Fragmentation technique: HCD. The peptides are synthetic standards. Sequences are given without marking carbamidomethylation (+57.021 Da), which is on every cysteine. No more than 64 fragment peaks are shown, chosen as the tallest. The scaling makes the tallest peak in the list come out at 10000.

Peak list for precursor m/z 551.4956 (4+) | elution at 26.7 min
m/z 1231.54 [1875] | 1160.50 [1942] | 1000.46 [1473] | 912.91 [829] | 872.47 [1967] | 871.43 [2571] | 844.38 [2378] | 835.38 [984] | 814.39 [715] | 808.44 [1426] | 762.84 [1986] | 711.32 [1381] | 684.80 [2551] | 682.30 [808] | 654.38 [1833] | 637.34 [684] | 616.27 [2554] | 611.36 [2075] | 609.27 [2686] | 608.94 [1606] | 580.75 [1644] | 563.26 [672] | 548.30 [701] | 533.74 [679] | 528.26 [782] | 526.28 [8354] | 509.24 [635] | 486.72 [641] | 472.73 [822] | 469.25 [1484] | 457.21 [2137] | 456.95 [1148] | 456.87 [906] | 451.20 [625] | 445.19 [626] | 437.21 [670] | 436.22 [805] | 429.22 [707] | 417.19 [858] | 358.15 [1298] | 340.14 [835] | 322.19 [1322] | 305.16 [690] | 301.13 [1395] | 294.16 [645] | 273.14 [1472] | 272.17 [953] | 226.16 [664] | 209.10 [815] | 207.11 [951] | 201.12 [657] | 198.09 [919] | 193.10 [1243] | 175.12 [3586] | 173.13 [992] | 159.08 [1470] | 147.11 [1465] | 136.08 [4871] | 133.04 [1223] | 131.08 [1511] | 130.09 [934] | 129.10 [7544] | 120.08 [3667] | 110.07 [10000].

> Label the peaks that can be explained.
y1 +R 175.12
y2 +F 322.19
y3 +F 469.25
y4 +G 526.28
y5 +K 654.38
y6 +C 814.39
y7 +G 871.43
y7^2 436.22
y8 +E 1000.46
y9 +C 1160.50
y9^2 580.75
y10 +A 1231.54
y10^2 616.27
y11^2 +H 684.80
y11^3 456.87
y13^2 +GV 762.84
y14^2 +Y 844.38
y14^3 563.26
y15^2 +H 912.91
y15^3 608.94
y17^3 +GY 682.30
y18^3 +S 711.32
y18^4 533.74
b2 +AS 159.08
b6^2 340.14
b8 +GV 835.38
b9^2 +H 486.72
y2-NH3 305.16
y5-NH3 637.34
b3-H2O 198.09
a2 131.08
int. HA 209.10
int. YH-CO 273.14
int. GVH 294.16
int. YH 301.13
int. GYH 358.15
int. SGYH 445.19
imm H 110.07
imm F 120.08
imm C(cam) 133.04
imm Y 136.08

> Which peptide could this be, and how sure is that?
ASGYHYGVHACEGCKGFFR
Posterior probability: 99%